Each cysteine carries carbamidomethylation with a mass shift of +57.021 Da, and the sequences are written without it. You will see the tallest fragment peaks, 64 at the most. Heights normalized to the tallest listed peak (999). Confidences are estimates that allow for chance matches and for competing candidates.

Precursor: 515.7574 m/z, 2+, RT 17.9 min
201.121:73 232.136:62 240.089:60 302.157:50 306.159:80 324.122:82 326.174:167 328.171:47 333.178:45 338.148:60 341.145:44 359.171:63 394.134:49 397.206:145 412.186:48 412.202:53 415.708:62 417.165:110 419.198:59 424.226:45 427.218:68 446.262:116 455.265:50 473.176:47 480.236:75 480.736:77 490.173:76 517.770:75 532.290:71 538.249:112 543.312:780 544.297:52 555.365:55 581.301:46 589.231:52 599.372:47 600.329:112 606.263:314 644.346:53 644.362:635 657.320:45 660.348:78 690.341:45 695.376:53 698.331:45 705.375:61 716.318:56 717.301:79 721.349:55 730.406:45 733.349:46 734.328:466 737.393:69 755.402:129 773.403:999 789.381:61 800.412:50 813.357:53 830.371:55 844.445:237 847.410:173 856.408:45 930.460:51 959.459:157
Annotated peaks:
y7 773.40
y5 543.31
y6 644.36
y8 844.45
y9 959.46
internal PLDA 397.21
y7-H2O 755.40
y4 446.26
y9^2+ 13C 480.74
y9^2+ 480.24
y2-NH3 201.12
internal TPLD 427.22
b8 813.36
y3 333.18
b7 698.33
Proposed sequence: AN(deam)AETPLDAK (99%)
Formula: C43H71N11O18; Calculated mass: 1029.4979 Da; Precursor mass error: +2.3 ppm; Explained intensity: 49%; Cleavages seen: 8 of 9; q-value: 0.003; Protein match: Pyruvate, phosphate dikinase (CCNA_01538, A0A0H3C7L8); Location: 558-567; Residues whose order the peaks leave open: A9-K10

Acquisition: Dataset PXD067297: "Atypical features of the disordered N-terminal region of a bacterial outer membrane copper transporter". The sample under study is from Caulobacter vibrioides NA1000. The sample: strain: NA1000; medium: PYE. The protein sample was treated with trypsin for digestion. MS/MS acquired on timsTOF Pro.